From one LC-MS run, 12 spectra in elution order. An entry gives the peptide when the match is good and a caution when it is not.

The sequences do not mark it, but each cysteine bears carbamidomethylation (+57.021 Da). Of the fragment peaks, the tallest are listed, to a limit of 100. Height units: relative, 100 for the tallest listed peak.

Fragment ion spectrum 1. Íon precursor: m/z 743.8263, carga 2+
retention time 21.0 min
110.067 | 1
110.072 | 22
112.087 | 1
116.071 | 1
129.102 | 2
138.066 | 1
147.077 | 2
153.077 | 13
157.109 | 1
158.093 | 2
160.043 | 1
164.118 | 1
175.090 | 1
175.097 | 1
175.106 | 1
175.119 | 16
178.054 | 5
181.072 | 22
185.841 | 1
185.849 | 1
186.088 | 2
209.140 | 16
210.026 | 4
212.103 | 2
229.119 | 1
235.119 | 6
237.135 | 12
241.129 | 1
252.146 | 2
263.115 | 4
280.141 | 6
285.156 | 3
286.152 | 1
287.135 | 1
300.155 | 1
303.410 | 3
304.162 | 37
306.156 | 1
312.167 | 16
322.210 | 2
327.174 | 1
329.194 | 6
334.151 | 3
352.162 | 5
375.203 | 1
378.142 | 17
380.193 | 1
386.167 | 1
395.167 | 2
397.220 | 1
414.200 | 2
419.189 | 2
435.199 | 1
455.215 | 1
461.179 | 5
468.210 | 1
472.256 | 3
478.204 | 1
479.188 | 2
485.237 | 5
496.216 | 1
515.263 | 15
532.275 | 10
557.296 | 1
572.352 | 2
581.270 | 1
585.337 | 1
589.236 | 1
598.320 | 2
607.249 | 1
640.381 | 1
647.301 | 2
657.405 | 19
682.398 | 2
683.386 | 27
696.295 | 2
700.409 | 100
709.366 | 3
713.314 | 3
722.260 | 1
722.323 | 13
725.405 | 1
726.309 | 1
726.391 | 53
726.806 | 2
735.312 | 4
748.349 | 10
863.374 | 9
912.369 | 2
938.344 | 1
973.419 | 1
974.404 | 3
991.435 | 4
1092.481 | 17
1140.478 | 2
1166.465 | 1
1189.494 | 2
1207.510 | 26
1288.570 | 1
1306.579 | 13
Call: (carb)-HVDTQDTDLDER [0.90]
Elemental formula: C58H91N19O27; Calculated mass: 1485.6332 Da; Precursor mass error: +3.3 ppm; Intensity explained: 37%; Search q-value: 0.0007
Explained peaks: 110.072: H immonium, 112.087: R-NH3 immonium, 153.077: a1, 157.109: y1-H2O, 158.093: y1-NH3, 175.119: y1, 181.072: b1, 252.146: a2, 280.141: b2, 286.152: y2-H2O, 287.135: y2-NH3, 304.162: y2, 395.167: b3, 419.189: y3, 478.204: b4-H2O, 496.216: b4, 532.275: y4, 607.249: b5-NH3, 647.301: y5, 735.312: parent-NH3^2, 748.349: y6, 863.374: y7, 938.344: b8-NH3, 973.419: y8-H2O, 974.404: y8-NH3, 991.435: y8, 1092.481: y9, 1166.465: b10-NH3, 1189.494: y10-H2O, 1207.510: y10, 1288.570: y11-H2O, 1306.579: y11

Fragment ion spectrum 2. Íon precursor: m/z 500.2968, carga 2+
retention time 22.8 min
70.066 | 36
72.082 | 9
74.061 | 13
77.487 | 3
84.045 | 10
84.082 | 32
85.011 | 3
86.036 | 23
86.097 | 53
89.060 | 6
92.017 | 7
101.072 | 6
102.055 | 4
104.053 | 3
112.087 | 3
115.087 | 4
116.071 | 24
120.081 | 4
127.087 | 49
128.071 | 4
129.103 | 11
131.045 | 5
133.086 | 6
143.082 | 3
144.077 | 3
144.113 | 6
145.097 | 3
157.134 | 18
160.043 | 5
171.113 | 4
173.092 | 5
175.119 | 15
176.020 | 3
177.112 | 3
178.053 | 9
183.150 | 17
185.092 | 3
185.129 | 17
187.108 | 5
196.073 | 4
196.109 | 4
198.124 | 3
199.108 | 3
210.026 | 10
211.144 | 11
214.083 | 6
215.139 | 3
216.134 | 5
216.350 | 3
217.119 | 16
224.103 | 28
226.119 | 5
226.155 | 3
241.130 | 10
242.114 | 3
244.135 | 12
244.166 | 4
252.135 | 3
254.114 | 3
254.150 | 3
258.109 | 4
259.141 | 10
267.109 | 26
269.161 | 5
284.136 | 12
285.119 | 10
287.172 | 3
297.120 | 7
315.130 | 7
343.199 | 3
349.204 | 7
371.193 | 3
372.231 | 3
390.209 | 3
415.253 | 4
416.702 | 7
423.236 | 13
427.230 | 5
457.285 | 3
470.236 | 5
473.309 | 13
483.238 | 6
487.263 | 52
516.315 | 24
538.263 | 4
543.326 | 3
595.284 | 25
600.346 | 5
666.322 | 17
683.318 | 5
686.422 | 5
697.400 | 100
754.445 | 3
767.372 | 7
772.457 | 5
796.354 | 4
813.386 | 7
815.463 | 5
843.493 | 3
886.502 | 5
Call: IAEGIPK(carb)TK [0.50]; IAEGIPKTK(carb) [0.15]; something unlisted [0.35]
The peaks do not settle the modification site.
Explained peaks, taking the likeliest candidate: 70.066: P immonium, 74.061: T immonium, 84.045: E-H2O immonium, 84.082: K-NH3 immonium, 86.097: L/I immonium, 102.055: E immonium, 129.103: y1-H2O, 157.134: a2, 185.129: b2, 343.199: a4, 371.193: b4, 516.315: y4, 686.422: y6, 815.463: y7, 886.502: y8

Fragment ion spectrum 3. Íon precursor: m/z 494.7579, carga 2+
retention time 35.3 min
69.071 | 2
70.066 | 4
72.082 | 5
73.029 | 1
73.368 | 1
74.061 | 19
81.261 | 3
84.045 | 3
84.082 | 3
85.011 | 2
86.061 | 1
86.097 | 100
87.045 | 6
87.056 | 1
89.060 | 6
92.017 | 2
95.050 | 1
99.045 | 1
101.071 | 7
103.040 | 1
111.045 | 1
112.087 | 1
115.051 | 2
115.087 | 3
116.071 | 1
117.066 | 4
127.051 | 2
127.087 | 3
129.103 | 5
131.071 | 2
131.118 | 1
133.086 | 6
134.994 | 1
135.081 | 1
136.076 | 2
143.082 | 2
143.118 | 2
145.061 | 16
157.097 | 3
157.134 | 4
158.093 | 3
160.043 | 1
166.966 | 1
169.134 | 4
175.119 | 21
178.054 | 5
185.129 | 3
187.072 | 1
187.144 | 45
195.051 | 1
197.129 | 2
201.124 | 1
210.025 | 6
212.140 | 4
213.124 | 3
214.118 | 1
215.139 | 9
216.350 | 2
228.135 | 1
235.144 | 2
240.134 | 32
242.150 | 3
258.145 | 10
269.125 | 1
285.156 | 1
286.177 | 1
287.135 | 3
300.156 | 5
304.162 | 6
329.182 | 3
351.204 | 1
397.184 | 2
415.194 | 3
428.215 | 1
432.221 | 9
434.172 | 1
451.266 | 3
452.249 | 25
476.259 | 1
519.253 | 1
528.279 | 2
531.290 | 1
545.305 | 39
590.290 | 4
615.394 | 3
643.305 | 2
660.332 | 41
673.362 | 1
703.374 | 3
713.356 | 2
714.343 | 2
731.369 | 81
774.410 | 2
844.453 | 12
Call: (carb)-TIADLQER [0.90]
Elemental formula: C40H69N13O16; Calculated mass: 987.4985 Da; Precursor mass error: +2.8 ppm; Intensity explained: 67%; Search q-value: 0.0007
Explained peaks: 74.061: T immonium, 84.045: E-H2O immonium, 86.097: L/I immonium, 101.071: Q immonium, 112.087: R-NH3 immonium, 117.066: a1, 145.061: b1, 157.134: int. IA-CO, 158.093: y1-NH3, 175.119: y1, 185.129: int. IA, 187.072: int. AD, 240.134: b2-H2O, 242.150: int. LQ, 258.145: b2, 287.135: y2-NH3, 300.156: int. IAD, 304.162: y2, 329.182: b3, 415.194: y3-NH3, 428.215: int. ADLQ, 432.221: y3, 528.279: y4-NH3, 545.305: y4, 643.305: y5-NH3, 660.332: y5, 713.356: y6-H2O, 714.343: y6-NH3, 731.369: y6, 844.453: y7

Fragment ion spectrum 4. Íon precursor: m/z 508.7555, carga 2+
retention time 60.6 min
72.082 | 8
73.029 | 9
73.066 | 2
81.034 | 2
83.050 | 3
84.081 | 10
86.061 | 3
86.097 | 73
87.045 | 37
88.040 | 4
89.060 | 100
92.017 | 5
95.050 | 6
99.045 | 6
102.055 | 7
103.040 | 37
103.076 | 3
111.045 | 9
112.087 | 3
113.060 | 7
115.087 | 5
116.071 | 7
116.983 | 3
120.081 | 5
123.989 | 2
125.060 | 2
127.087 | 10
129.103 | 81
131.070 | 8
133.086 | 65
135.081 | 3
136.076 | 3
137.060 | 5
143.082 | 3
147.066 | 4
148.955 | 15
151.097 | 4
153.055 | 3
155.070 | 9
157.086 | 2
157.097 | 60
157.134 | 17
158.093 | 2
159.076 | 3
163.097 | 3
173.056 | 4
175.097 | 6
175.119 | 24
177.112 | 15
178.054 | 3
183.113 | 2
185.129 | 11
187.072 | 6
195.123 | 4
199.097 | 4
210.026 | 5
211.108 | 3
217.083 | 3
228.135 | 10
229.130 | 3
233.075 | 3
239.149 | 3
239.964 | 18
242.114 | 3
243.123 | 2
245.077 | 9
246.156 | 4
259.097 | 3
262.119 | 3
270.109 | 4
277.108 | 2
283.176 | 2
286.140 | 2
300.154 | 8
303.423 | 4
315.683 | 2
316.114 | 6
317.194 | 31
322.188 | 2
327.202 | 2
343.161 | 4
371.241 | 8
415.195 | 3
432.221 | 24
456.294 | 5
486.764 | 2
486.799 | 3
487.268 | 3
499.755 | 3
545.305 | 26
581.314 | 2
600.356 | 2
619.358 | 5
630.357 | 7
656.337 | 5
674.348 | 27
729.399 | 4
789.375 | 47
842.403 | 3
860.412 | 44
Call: (carb)-LADELDAAR [0.90]
Elemental formula: C41H69N13O17; Calculated mass: 1015.4934 Da; Precursor mass error: +3.0 ppm; Intensity explained: 48%; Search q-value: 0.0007
Explained peaks: 86.097: L/I immonium, 88.040: D immonium, 102.055: E immonium, 112.087: R-NH3 immonium, 115.087: int. AA-CO, 129.103: a1, 143.082: int. AA, 157.097: b1, 158.093: y1-NH3, 159.076: int. AD-CO, 175.119: y1, 187.072: int. AD, 217.083: int. DE-CO, 228.135: b2, 229.130: y2-NH3, 245.077: int. DE, 246.156: y2, 300.154: int. LDA, 316.114: int. ADE, 317.194: y3, 343.161: b3, 415.195: y4-NH3, 432.221: y4, 499.755: parent-H2O^2, 545.305: y5, 656.337: y6-H2O, 674.348: y6, 789.375: y7, 860.412: y8

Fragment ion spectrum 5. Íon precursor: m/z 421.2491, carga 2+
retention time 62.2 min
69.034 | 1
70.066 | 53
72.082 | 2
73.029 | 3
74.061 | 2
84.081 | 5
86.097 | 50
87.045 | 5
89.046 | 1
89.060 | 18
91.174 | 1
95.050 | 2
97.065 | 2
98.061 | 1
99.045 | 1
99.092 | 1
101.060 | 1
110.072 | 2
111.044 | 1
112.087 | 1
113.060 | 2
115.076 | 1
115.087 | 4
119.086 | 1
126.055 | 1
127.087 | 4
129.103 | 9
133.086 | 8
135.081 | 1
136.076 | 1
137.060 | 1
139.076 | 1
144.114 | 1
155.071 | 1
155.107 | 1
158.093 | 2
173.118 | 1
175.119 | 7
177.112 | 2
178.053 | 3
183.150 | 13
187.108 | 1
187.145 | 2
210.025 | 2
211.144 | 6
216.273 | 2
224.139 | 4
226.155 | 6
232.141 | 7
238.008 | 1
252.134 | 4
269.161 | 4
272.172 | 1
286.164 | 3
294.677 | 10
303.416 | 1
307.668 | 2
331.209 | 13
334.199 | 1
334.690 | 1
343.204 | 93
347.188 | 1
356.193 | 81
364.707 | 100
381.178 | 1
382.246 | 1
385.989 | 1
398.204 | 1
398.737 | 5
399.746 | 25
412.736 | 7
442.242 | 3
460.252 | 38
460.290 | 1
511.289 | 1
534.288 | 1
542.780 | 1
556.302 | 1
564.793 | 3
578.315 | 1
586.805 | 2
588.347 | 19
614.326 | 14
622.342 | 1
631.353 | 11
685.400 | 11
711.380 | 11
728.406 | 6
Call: LPK(carb)EVGR [0.90]
Elemental formula: C36H64N12O11; Calculated mass: 840.4818 Da; Precursor mass error: +2.3 ppm; Intensity explained: 59%; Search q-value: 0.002
Explained peaks: 70.066: P immonium, 72.082: V immonium, 86.097: L/I immonium, 112.087: R-NH3 immonium, 158.093: y1-NH3, 175.119: y1, 183.150: a2, 211.144: b2, 232.141: y2, 269.161: int. PK(carb), 307.668: y5-NH3^2, 331.209: y3, 356.193: y6-NH3^2, 364.707: y6^2, 382.246: b3, 398.204: int. PK(carb)E, 412.736: parent-NH3^2, 442.242: y4-H2O, 460.252: y4, 511.289: b4, 614.326: y5-NH3, 631.353: y5, 711.380: y6-NH3, 728.406: y6

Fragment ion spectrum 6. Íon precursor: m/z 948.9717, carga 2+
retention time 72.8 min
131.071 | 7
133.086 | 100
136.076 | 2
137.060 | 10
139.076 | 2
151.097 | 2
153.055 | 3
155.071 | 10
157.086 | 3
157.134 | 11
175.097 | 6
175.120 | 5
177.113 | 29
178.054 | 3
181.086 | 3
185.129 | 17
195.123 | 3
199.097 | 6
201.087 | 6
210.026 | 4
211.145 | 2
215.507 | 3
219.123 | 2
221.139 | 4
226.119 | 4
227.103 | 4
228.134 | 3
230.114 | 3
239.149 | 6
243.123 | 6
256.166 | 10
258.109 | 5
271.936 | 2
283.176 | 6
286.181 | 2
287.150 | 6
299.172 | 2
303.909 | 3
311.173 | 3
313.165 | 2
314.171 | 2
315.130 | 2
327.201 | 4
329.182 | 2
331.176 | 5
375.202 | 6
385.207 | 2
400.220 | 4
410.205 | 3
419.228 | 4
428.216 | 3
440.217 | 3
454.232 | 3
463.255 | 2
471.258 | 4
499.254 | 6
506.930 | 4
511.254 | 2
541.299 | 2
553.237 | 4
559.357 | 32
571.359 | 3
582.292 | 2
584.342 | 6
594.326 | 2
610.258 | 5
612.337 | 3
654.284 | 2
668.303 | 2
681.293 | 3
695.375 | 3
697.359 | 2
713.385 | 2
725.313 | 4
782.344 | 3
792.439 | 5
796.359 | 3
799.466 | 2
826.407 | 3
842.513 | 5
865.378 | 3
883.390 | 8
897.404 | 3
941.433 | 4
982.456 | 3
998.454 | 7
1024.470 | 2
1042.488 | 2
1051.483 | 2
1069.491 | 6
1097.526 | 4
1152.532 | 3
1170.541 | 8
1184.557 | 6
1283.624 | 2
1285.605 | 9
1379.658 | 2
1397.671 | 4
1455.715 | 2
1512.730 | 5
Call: ALAEGGLTSVTTAGHADTQP [0.99]
Elemental formula: C79H129N23O31; Calculated mass: 1895.9225 Da; Precursor mass error: +3.4 ppm; Intensity explained: 21%; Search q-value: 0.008
Explained peaks: 157.134: a2, 185.129: b2, 226.119: y2-H2O, 227.103: y2-NH3, 256.166: b3, 385.207: b4, 471.258: a6, 499.254: b6, 584.342: a7, 594.326: b7-H2O, 612.337: b7, 668.303: y6, 695.375: b8-H2O, 713.385: b8, 796.359: y8, 897.404: y9, 998.454: y10, 1097.526: y11, 1184.557: y12, 1285.605: y13, 1455.715: y15, 1512.730: y16

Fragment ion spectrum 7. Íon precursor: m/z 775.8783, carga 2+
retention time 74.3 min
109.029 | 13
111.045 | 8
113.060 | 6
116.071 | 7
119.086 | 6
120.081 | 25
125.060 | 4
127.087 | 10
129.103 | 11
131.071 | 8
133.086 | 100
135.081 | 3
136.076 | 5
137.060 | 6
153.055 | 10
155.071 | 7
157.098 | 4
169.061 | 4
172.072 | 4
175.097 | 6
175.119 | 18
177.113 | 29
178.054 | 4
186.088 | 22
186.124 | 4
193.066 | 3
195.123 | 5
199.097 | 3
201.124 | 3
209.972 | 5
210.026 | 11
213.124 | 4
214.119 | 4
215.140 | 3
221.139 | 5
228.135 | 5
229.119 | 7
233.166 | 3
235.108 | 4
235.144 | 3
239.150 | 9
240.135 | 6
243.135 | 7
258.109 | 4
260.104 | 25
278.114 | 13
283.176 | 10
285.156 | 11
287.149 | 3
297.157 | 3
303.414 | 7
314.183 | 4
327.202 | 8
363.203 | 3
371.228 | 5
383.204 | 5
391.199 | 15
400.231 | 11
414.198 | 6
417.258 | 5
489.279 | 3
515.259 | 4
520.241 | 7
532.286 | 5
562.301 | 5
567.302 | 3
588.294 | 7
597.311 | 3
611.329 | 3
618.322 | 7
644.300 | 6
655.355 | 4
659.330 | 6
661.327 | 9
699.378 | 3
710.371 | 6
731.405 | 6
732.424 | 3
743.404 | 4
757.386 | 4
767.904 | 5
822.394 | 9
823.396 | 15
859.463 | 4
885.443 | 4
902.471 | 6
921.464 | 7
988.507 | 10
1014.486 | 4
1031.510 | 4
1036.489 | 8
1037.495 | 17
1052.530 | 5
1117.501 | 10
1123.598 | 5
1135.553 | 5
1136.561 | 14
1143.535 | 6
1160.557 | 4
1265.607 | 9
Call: ANVEVDVYAGMPQR at M+2 [0.90]
Elemental formula: C66H105N19O22S; Calculated mass: 1547.7402 Da; Intensity explained: 21%
Explained peaks: 136.076: Y immonium, 169.061: b2-NH3, 175.119: y1, 186.088: b2, 285.156: b3, 383.204: y3-NH3, 400.231: y3, 414.198: b4, 588.294: y5, 659.330: y6, 822.394: y7, 823.396: y7+i, 921.464: y8, 1036.489: y9, 1037.495: y9+i, 1135.553: y10, 1136.561: y10+i

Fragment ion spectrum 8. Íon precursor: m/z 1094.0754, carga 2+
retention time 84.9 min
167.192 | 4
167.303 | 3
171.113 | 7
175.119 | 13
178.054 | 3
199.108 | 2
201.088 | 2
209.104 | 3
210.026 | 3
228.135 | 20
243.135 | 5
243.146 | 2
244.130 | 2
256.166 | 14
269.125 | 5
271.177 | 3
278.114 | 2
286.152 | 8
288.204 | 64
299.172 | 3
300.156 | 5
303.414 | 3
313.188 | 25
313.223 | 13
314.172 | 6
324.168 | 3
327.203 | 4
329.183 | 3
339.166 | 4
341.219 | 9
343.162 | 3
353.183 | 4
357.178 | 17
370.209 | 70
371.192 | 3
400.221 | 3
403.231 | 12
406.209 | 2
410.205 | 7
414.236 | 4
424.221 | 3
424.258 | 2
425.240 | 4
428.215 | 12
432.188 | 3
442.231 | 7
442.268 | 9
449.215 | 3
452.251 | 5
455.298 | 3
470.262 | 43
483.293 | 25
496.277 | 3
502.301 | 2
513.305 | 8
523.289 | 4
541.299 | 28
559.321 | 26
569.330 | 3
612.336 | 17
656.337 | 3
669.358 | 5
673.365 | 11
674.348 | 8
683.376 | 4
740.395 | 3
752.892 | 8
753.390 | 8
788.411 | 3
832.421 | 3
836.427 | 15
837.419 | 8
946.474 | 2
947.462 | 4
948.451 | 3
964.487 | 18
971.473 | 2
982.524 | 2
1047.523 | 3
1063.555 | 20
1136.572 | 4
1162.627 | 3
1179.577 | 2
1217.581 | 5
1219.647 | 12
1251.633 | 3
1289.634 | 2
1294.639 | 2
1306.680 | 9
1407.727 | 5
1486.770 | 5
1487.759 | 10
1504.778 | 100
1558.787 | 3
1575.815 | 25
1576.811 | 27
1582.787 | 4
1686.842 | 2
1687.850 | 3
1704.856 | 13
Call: (carb)-VLGGLEAPTSGVVQYNGVDLR [0.90]
Elemental formula: C95H155N27O32; Calculated mass: 2186.1331 Da; Precursor mass error: +1.4 ppm; Intensity explained: 75%; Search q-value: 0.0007
Explained peaks: 171.113: int. LG, 175.119: y1, 199.108: int. PT, 201.088: int. EA, 228.135: int. VQ, 243.135: int. LE, 244.130: int. SGV, 256.166: b2, 271.177: y2-NH3, 278.114: int. YN, 288.204: y2, 300.156: int. GLE, 313.188: b3, 314.172: int. LEA, 327.203: int. VVQ, 341.219: int. LGGL, 343.162: int. PTSG, 357.178: int. GGLE, 370.209: b4, 371.192: int. GLEA, 403.231: y3, 442.231: int. PTSGV, 455.298: a5, 483.293: b5, 502.301: y4, 541.299: int. PTSGVV, 559.321: y5, 612.336: b6, 656.337: y6-NH3, 673.365: y6, 683.376: b7, 752.892: y14^2, 753.390: y14^2+i, 788.411: y15^2, 836.427: y7, 946.474: y8-H2O, 947.462: y8-NH3, 964.487: y8, 1063.555: y9, 1162.627: y10, 1219.647: y11, 1306.680: y12, 1407.727: y13, 1486.770: y14-H2O, 1487.759: y14-NH3, 1504.778: y14, 1558.787: y15-NH3, 1575.815: y15, 1576.811: y15+i, 1686.842: y16-H2O, 1687.850: y16-H2O+i, 1704.856: y16

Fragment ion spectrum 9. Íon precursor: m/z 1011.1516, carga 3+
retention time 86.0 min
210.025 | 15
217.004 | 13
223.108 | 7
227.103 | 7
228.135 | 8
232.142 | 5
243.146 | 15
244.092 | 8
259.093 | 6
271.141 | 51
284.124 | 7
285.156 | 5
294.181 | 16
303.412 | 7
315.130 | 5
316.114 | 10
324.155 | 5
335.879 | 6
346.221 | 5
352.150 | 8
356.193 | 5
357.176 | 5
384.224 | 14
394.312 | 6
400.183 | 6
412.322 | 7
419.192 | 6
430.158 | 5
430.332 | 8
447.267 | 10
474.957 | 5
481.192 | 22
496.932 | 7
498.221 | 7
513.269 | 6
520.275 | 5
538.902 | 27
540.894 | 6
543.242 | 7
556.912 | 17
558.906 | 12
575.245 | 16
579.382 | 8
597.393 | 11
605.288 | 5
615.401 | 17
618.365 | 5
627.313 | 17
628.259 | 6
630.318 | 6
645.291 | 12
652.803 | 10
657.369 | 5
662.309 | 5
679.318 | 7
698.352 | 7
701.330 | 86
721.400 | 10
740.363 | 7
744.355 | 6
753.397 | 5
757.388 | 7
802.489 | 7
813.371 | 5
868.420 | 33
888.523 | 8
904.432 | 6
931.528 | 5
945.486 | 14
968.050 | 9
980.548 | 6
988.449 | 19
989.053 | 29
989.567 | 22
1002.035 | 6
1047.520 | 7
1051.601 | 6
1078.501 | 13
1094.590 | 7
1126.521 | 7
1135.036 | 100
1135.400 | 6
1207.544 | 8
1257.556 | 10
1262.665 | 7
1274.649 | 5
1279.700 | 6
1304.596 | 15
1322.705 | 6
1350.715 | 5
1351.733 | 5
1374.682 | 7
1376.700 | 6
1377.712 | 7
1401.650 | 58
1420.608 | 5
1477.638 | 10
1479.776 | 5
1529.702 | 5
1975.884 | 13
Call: GEEFVSLPPVPEGYQPPESSGEIEEATR at M+1 [0.90]
Elemental formula: C133H200N32O49; Calculated mass: 3029.4142 Da; Intensity explained: 36%; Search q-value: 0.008
Explained peaks: 284.124: int. PEG, 294.181: int. PPV, 316.114: b3, 324.155: int. PPE, 498.221: int. PPESS, 520.275: int. PPVPE, 575.245: int. PEGYQ, 605.288: y5, 652.803: y12^2, 701.330: y13^2, 744.355: b7-H2O, 904.432: y8, 988.449: y18^2, 1078.501: y10, 1126.521: y21-NH3^2, 1135.036: y21^2, 1207.544: y11, 1304.596: y12, 1401.650: y13, 1529.702: y14, 1975.884: y18

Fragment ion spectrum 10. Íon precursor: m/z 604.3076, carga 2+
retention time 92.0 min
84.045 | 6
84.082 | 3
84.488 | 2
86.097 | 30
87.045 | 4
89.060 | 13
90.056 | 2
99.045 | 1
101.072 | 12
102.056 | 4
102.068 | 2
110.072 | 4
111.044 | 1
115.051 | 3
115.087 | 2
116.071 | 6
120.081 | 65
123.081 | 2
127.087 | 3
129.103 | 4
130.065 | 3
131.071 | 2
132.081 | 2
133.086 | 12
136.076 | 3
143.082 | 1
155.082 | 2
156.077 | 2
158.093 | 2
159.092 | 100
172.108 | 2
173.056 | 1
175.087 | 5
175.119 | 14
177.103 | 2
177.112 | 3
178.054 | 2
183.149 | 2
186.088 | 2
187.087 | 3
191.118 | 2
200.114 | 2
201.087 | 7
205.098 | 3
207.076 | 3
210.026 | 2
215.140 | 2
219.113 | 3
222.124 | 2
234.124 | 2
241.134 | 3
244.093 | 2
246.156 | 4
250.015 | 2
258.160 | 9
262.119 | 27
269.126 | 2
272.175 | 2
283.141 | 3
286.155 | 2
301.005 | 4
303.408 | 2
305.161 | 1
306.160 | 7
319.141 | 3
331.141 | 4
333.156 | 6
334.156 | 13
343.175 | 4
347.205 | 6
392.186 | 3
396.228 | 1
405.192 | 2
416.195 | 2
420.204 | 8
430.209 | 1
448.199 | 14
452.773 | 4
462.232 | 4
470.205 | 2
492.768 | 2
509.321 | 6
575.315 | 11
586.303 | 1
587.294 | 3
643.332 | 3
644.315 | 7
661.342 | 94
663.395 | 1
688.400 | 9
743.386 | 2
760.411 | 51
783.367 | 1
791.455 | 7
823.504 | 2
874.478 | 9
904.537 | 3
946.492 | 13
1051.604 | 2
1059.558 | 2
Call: (carb)-AFWVGPFNAR [0.90]
Elemental formula: C58H78N16O13; Calculated mass: 1206.5934 Da; Precursor mass error: +6.0 ppm; Intensity explained: 62%; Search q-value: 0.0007
Explained peaks: 115.051: b1, 120.081: F immonium, 127.087: int. GP-CO, 155.082: int. GP, 158.093: y1-NH3, 159.092: W immonium, 175.119: y1, 186.088: int. NA, 234.124: a2, 246.156: y2, 258.160: int. WV-CO, 262.119: b2, 286.155: int. WV, 306.160: int. FW-CO, 333.156: int. FNA, 334.156: int. FW, 343.175: y3-NH3, 416.195: int. GPFN, 420.204: a3, 430.209: int. PFNA, 448.199: b3, 587.294: y5-NH3, 644.315: y6-NH3, 661.342: y6, 743.386: y7-NH3, 760.411: y7, 946.492: y8

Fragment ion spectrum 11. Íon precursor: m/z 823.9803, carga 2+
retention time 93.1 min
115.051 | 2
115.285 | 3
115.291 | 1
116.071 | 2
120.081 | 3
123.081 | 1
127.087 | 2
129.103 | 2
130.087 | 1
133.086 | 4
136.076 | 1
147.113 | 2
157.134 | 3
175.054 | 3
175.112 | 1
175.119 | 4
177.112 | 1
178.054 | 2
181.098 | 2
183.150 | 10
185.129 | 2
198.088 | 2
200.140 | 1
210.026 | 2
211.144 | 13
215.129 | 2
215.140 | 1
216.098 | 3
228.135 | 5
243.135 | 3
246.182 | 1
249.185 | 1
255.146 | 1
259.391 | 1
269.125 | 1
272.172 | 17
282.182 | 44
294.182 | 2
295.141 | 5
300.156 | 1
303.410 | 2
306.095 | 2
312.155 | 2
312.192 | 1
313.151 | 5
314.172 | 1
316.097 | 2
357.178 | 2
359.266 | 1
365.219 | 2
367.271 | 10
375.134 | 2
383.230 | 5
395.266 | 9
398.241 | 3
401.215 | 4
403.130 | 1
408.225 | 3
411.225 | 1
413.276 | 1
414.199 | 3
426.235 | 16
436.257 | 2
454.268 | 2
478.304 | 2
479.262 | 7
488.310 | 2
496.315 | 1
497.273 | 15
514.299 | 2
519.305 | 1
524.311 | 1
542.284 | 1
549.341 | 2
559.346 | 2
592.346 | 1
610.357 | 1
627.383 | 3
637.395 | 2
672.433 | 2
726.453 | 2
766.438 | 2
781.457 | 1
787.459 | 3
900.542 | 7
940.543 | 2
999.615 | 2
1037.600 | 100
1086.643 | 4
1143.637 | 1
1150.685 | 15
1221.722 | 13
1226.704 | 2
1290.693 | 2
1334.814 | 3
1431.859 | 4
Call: (carb)-ATPLAIPDVVLLEPR [0.85]; something unlisted [0.15]
Elemental formula: C75H127N19O22; Calculated mass: 1645.9403 Da; Precursor mass error: +3.5 ppm; Intensity explained: 74%; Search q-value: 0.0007
Explained peaks: 115.051: b1, 157.134: int. LA-CO, 175.119: y1, 183.150: int. PL-CO, 185.129: int. LA, 198.088: b2-H2O, 211.144: int. PL, 215.140: int. LE-CO, 216.098: b2, 243.135: int. LE, 255.146: y2-NH3, 272.172: y2, 282.182: int. PLA, 294.182: int. TPL-H2O, 295.141: b3-H2O, 312.155: int. PDV, 312.192: int. TPL, 313.151: b3, 314.172: int. DVV, 383.230: int. TPLA, 395.266: int. PLAI, 398.241: a4, 401.215: y3, 408.225: b4-H2O, 411.225: int. PDVV, 426.235: b4, 479.262: b5-H2O, 497.273: b5, 514.299: y4, 519.305: y9^2, 524.311: int. PDVVL, 592.346: b6-H2O, 610.357: b6, 627.383: y5, 637.395: int. PDVVLL, 726.453: y6, 940.543: y8, 1037.600: y9, 1150.685: y10, 1221.722: y11, 1334.814: y12, 1431.859: y13

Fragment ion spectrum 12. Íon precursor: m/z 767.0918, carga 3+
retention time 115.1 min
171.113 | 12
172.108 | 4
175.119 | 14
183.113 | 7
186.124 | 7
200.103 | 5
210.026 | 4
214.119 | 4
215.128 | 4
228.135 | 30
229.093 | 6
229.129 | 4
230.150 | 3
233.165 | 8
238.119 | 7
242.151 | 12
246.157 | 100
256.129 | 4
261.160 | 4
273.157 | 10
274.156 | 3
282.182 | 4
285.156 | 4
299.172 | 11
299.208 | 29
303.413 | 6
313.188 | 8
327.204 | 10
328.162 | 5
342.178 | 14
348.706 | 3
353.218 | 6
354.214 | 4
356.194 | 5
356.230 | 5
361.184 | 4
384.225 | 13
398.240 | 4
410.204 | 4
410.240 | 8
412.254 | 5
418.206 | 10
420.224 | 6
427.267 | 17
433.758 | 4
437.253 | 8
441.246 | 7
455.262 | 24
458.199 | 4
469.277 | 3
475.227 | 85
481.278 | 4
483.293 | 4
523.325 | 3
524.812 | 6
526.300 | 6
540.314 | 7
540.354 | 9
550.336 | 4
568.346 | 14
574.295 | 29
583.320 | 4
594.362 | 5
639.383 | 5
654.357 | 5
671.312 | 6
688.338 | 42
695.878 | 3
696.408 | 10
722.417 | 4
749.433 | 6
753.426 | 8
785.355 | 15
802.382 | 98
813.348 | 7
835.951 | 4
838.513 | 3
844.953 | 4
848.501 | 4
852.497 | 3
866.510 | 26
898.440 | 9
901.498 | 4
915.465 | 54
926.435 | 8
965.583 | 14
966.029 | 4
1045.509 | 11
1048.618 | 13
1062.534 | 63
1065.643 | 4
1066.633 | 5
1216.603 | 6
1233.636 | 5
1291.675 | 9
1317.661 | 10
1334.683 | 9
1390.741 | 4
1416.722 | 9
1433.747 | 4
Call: unassigned

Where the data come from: Derived from Candidatus Nitrospira inopinata. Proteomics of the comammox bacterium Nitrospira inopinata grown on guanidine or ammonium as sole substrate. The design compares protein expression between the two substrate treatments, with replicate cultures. The peptides result from digestion with trypsin. Spectra were acquired by HCD fragmentation; the instrument was Q Exactive HF.